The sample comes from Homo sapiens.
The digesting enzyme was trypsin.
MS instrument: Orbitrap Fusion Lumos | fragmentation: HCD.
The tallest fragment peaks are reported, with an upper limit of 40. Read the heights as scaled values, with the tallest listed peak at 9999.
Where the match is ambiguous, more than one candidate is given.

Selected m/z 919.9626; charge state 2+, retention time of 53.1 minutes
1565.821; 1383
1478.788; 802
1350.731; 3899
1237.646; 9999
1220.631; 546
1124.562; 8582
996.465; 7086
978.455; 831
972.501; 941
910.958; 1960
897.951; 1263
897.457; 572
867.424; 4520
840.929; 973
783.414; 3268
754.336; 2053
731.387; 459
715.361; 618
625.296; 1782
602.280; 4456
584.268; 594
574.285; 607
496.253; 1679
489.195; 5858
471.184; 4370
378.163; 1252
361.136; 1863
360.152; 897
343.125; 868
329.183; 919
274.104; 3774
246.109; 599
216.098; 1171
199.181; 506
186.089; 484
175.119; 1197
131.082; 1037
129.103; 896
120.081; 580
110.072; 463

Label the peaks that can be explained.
{"175.12": "y1 +R", "496.25": "y4 +SSF", "625.30": "y5 +E", "754.34": "y6 +E", "867.42": "y7 +L", "996.47": "y8 +E", "1124.56": "y9 +K", "1237.65": "y10 +L", "1350.73": "y11 +I", "1478.79": "y12 +Q", "1565.82": "y13 +S", "783.41": "y13++", "840.93": "y14++ +D", "274.10": "b2 +(cam)-TD", "361.14": "b3 +S", "489.20": "b4 +Q", "602.28": "b5 +I", "715.36": "b6 +L", "972.50": "b8 +KE", "978.46": "y8-H2O", "731.39": "y12-NH3++", "343.13": "b3-H2O", "471.18": "b4-H2O", "584.27": "b5-H2O", "131.08": "a1", "246.11": "a2", "574.29": "a5", "910.96": "precursor-H2O++", "216.10": "internal SQ", "329.18": "internal SQI", "120.08": "imm. F"}

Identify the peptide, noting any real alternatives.
(cam)-TDSQILKELEESSFR (85%)

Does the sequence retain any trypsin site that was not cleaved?
Missed sites: 1, after K7.

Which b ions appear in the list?
b2, b3, b4, b5, b6 and b8.

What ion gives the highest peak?
m/z 1237.646 is labelled y10, which refers to the last 10 residues (LKELEESSFR), charge 1+.

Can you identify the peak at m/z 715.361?
The peak at m/z 715.361 belongs to b6, i.e. the first 6 residues (TDSQIL), charge 1+.